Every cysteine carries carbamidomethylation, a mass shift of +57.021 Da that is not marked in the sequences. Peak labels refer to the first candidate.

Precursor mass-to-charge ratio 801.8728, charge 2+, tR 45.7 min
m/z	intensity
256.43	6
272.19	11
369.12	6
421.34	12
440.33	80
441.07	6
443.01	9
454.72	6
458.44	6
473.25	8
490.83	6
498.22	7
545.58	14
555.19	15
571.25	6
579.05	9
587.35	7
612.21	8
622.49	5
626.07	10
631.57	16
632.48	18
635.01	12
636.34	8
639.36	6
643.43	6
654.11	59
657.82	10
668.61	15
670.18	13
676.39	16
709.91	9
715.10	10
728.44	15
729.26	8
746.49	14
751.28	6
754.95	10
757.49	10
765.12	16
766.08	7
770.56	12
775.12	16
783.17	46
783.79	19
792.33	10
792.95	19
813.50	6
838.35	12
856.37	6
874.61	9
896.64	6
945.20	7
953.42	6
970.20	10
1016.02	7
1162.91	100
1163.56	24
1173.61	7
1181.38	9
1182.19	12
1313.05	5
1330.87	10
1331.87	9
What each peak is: b3 or y2 at 272.19, y4 at 440.33, y9^2+ at 473.25, y5 at 587.35, y14^2+ at 709.91, parent-18^2+ at 792.95, y8-18 at 856.37, y8 at 874.61, b12 at 1163.56, y11 at 1173.61
Interpretation: [Acetyl]-AASSADLADDGFPAPR
Posterior probability: 0.99
Also possible: none
Modifications: acetylation on the N-terminus; Calculated monoisotopic mass: 1601.7322 Da; Error: -0.7 ppm; Intensity explained: 20%; Protein's organism: Oryza sativa; Stretches of unproven order: A1-A2, S3-A5, D6-L7, D9-G11, P13-R16

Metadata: This one is from Oryza sativa. Experimental condition: material: undifferentiated cultured cells; extract: tryptic digest; fraction: SCX flow-through. Protein digestion was performed with trypsin. Fragmentation: CID; instrument: LTQ Orbitrap. Fragment tolerance: 0.5 m/z.